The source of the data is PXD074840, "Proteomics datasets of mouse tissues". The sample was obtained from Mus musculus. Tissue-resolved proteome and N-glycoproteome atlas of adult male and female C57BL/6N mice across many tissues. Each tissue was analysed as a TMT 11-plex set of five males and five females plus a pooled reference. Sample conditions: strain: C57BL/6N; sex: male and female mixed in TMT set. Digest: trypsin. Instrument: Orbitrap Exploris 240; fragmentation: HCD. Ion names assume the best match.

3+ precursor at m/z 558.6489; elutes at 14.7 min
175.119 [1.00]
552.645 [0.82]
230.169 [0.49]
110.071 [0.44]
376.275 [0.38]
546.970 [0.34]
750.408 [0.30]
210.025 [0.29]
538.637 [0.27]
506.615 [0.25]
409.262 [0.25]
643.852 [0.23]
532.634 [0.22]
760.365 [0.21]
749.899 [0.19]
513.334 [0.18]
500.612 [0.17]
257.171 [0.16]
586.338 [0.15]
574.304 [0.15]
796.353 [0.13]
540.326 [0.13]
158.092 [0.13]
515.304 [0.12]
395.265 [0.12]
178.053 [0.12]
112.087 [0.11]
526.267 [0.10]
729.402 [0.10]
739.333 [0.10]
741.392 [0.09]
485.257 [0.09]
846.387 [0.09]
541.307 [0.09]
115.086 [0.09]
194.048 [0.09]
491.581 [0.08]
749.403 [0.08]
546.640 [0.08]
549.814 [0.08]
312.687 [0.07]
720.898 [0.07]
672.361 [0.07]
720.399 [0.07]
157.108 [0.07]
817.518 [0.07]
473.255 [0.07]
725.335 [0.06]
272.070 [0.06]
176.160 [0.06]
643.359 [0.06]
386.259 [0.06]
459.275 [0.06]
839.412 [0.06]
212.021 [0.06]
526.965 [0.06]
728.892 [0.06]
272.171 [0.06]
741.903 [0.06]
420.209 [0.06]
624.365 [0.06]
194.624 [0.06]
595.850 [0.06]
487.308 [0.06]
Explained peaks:
  112.087 immonium R-17
  157.108 y1-18
  158.092 y1-17
  175.119 y1
  194.624 y3^2
  230.169 whole tag
  409.262 b3^2
  420.209 y8-18^2
  485.257 y4-18
  552.645 precursor-18^3
  586.338 b7^2
  643.852 b8^2
  672.361 b9^2
  741.903 b10-17^2
  750.408 b10^2
  760.365 y7
  817.518 b3
  839.412 y8-18
Candidates:
  [TMT6plex]-TK[TMT6plex]EPAGEN[Deamidated]GRR	65%